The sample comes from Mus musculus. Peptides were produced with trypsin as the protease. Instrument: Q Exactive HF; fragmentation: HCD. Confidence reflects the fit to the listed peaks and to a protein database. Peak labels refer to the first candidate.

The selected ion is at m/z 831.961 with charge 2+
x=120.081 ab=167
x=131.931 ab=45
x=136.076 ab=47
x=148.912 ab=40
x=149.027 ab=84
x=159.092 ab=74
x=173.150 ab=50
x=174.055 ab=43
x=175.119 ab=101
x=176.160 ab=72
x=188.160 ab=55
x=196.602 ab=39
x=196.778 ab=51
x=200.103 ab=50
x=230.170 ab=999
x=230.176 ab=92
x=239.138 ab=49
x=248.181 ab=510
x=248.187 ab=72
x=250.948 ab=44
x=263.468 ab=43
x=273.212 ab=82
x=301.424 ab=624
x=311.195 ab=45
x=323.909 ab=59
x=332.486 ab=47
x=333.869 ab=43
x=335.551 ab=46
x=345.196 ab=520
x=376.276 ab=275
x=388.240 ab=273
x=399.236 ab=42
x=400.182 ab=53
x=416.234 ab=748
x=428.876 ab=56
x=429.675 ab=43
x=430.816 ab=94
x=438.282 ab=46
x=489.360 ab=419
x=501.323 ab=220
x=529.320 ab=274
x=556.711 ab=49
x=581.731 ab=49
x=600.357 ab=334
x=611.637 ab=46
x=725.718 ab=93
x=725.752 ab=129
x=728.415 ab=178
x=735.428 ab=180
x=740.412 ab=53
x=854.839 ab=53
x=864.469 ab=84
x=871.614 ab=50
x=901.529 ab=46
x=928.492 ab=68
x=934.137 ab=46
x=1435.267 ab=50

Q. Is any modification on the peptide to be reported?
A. Yes, the peptide has a TMT 6/10/11-plex tag on the N-terminus and a TMT 6/10/11-plex tag on K11.

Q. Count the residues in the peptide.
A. The peptide has 11 residues.

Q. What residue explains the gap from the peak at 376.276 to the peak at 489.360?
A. The match is leucine or isoleucine (L/I): gap 113.084, residue mass 113.084.

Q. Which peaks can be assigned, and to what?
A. 376.276 [y1]; 489.360 [y2]; 735.428 [y4]; 864.469 [y5]; 345.196 [b1]; 416.234 [b2]; 529.320 [b3]; 600.357 [b4]; 728.415 [b5]; 928.492 [b7]; 388.240 [a2]; 501.323 [a3]; 200.103 [int. AQ]; 400.182 [int. AQAE]; 230.170 [tag ion]

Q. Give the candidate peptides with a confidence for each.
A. [TMT6plex]-DAIAQAEMDLK[TMT6plex] (very strong, 99%)